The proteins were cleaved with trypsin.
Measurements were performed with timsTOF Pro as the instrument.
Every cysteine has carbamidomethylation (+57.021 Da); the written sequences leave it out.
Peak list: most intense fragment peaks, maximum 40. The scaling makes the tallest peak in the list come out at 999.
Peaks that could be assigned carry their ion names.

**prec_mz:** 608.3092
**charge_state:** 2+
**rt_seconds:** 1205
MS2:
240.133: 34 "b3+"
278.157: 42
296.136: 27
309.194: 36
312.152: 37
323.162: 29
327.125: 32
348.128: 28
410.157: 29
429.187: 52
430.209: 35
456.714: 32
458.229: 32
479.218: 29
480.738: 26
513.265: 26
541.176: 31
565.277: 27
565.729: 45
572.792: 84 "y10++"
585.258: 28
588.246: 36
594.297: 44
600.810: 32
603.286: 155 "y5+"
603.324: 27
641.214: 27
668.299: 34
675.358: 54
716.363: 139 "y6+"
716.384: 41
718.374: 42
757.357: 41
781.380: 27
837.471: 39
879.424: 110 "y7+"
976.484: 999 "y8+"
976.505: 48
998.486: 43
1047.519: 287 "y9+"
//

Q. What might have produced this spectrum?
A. {"APAPYLNDAQR": 0.99}